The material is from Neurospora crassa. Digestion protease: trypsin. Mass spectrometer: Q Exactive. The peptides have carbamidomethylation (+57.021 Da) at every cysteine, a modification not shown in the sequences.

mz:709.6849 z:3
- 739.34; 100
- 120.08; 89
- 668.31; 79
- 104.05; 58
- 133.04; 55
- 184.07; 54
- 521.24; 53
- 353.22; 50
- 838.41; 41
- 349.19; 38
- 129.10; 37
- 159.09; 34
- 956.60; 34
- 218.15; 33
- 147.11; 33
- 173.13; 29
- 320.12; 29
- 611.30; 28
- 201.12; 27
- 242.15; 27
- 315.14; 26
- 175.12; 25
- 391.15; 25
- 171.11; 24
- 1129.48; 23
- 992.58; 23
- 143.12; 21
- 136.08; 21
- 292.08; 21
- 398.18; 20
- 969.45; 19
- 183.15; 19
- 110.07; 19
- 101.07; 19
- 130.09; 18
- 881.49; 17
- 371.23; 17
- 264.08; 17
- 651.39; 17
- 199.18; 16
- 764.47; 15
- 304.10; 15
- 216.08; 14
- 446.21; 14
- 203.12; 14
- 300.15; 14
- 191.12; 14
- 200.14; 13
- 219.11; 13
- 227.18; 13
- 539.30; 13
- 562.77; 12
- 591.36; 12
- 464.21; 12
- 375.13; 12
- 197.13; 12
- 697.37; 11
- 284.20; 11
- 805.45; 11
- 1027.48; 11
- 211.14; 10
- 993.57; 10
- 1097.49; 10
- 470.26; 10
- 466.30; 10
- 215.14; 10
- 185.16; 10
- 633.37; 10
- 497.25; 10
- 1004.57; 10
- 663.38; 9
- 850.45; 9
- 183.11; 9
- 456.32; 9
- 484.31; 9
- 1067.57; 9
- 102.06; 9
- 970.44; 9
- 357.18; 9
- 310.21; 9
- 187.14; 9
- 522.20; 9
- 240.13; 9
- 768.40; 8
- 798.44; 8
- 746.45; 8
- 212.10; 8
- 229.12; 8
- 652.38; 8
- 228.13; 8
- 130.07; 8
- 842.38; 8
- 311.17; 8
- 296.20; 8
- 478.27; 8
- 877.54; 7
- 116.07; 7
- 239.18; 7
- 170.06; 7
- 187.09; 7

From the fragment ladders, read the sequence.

Precursor m/z = 709.6849, charge = 3+, neutral mass = 2126.033 Da.

y series, C-terminal end first, starting from the mass of water plus a proton (19.018):
y1 147.11: +128.09 = K
y2 218.15: +71.04 = A
y3 349.19: +131.04 = M
y4 464.21: +115.02 = D
y5 521.24: +57.03 = G
y6 668.31: +147.07 = F
y7 739.34: +71.03 = A
y8 838.41: +99.07 = V
y9 969.45: +131.04 = M
y10 1129.48: +160.03 = C(+57.02)
Remainder from the last y ion to MH+: 997.56 = an open gap

b series read N-terminus first; origin at a proton (1.007):
b2 171.11: +170.10 = maybe A + V, or G + L/I; order not shown
b3 284.20: +113.09 = L/I
b4 371.23: +87.03 = S
b5 484.31: +113.08 = L/I
b7 798.44: +314.13 = maybe Q + W; order not shown

Given the precursor mass, the b ion at 798.44 and the y ion at 1129.48 break bonds that are 200.13 apart: maybe L/I + S, or T + V; order not shown

Putting the steps together: <gap 170.10>LSL<gap 314.13><gap 200.13>CMVAFGDMAK. This is not a full sequence. L is written for L/I.

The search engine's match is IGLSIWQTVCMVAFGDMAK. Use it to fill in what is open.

IG accounts for the 170.10 gap (calc. 170.106).
WQ accounts for the 314.13 gap (calc. 314.138).
TV accounts for the 200.13 gap (calc. 200.116).
Calculated mass 2126.036 Da; observed 2126.033 Da.

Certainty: confident, 99%
Labelled peaks: Imm-Q at 101.07, Imm-M at 104.05, Imm-F at 120.08, y1-H2O at 129.10, y1-NH3 at 130.09, Imm-C(cam) at 133.04, a2 at 143.12, y1 at 147.11, Imm-W at 159.09, b2 at 171.11, internal AF-CO at 191.12, y2-H2O at 200.14, y2-NH3 at 201.12, y2 at 218.15, internal AF at 219.11, internal CM-CO at 264.08, b3 at 284.20, internal CM at 292.08, internal GDM at 304.10, internal WQ at 315.14, internal FGD at 320.12, y3 at 349.19, b4-H2O at 353.22, b4 at 371.23, internal GDMA at 375.13, y4-H2O at 446.21, a5 at 456.32, y4 at 464.21, b5-H2O at 466.30, b5 at 484.31, y5 at 521.24, b6-H2O at 652.38, y6 at 668.31, y7 at 739.34, b7 at 798.44, y8 at 838.41, b8-H2O at 881.49, y9 at 969.45, y10 at 1129.48